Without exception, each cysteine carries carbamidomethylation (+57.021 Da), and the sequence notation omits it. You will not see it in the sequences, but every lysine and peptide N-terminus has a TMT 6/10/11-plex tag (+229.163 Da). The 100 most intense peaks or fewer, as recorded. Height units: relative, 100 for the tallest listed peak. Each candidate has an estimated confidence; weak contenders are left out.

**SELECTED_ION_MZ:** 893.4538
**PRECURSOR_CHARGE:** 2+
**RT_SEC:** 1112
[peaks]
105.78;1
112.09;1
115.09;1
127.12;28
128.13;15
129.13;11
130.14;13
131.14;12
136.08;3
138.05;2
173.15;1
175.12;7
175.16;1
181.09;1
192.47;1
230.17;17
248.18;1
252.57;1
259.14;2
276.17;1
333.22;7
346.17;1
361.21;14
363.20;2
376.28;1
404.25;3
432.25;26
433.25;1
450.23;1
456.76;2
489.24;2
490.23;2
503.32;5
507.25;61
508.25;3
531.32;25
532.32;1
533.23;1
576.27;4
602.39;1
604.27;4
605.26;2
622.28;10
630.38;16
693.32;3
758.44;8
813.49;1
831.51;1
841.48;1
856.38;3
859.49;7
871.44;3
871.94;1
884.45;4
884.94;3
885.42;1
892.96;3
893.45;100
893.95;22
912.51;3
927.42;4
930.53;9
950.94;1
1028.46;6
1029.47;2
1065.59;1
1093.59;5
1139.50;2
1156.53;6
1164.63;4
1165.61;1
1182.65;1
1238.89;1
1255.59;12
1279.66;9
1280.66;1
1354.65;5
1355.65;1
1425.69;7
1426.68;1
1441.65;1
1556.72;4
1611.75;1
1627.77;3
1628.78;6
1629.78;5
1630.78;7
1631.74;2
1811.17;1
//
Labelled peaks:
m/z 175.12: y1
m/z 276.17: y2
m/z 363.20: y3
m/z 450.23: y4
m/z 507.25: y5
m/z 622.28: y6
m/z 693.32: y7
m/z 856.38: y8
m/z 927.42: y9
m/z 1028.46: y10
m/z 1156.53: y11
m/z 1255.59: y12
m/z 1354.65: y13
m/z 1425.69: y14
m/z 361.21: b1
m/z 432.25: b2
m/z 531.32: b3
m/z 630.38: b4
m/z 758.44: b5
m/z 859.49: b6
m/z 930.53: b7
m/z 1093.59: b8
m/z 1164.63: b9
m/z 1279.66: b10
m/z 259.14: y2-NH3
m/z 346.17: y3-NH3
m/z 489.24: y5-H2O
m/z 490.23: y5-NH3
m/z 604.27: y6-H2O
m/z 1139.50: y11-NH3
m/z 841.48: b6-H2O
m/z 912.51: b7-H2O
m/z 333.22: a1
m/z 404.25: a2
m/z 503.32: a3
m/z 602.39: a4
m/z 1065.59: a8
m/z 884.45: parent-H2O 2+
m/z 893.45: parent 2+
m/z 112.09: Imm-R-NH3
m/z 136.08: Imm-Y
m/z 230.17: cleaved tag
m/z 127.12: reporter
m/z 128.13: reporter
m/z 129.13: reporter
m/z 130.14: reporter
m/z 131.14: reporter
m/z 508.25: y5 isotope
m/z 532.32: b3 isotope
m/z 893.95: parent 2+ isotope
m/z 1029.47: y10 isotope
m/z 1280.66: b10 isotope
m/z 1355.65: y13 isotope
Proposed sequence: MAVVQTAYAN[+0.9840]GSSTR
Estimated probability: 99%
Also possible: none
Theoretical neutral mass: 1784.8930 Da; Precursor mass error: +0.0 ppm; Share of listed intensity explained: 88%; Bonds covered: 14 of 14; Neutral mass: 1784.893 Da; Stretches of unproven order: none

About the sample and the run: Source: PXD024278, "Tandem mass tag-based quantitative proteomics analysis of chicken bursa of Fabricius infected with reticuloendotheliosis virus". This one is from Gallus gallus. Experimental condition: strain: specific-pathogen-free chicken; material: bursa of Fabricius; fraction: 5. Cleavage enzyme: trypsin. Spectra were recorded on Q Exactive Plus using HCD fragmentation.